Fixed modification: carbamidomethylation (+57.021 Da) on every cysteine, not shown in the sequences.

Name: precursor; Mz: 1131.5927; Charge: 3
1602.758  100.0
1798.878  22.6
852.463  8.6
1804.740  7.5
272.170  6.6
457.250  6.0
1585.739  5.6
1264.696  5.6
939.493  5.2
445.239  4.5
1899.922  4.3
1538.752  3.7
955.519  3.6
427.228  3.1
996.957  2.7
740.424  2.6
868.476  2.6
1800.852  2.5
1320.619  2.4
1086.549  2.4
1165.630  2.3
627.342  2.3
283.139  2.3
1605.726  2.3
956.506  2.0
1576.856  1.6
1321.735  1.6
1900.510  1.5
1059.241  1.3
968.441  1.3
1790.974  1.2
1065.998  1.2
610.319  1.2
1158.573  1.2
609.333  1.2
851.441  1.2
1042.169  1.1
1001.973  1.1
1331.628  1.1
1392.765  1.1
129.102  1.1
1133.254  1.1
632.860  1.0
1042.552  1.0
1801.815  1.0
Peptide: QANISLLQSPLVGATTPVPGQSM[+15.9949]FSPANIGQPR, 0.99
Monoisotopic mass: 3391.7558 Da | Precursor neutral mass: 3391.756 Da | Stretches of unproven order: Q1-I4, S5-L6, P10-L11, P17-V18, P19-Q21, S22-M23, P26-I29, G30-Q31, P32-R33
Peak annotations: {"272.170": "y2", "283.139": "int PGQ", "427.228": "b4", "457.250": "y4", "609.333": "b6-18", "610.319": "b6-17", "627.342": "b6", "740.424": "b7", "851.441": "b8-17", "852.463": "y8", "868.476": "b8", "939.493": "y9", "955.519": "b9", "1086.549": "y10", "1165.630": "b11", "1264.696": "b12", "1320.619": "y12", "1321.735": "b13", "1392.765": "b14", "1538.752": "y15-64", "1576.856": "b16-18", "1585.739": "y15-17", "1602.758": "y15", "1790.974": "b18", "1798.878": "y17", "1899.922": "y18"}

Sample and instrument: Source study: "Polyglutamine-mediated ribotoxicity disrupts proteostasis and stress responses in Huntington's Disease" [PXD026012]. The study covers Homo sapiens and Mus musculus. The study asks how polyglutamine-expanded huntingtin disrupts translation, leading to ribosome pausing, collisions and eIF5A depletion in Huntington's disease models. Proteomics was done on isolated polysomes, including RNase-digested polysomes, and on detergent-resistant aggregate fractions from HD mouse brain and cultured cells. Polysome or detergent-resistant aggregate proteins precipitated with methanol-chloroform, reduced, alkylated and trypsin digested in urea. Peptides were separated by nanoLC on a C18 EASY-Spray column and analysed by data-dependent MS/MS on a Q Exactive Plus or Orbitrap Elite. The digestion used trypsin. These are deconvoluted peaks, so an ion of higher charge, the precursor included, can appear at its 1+ m/z.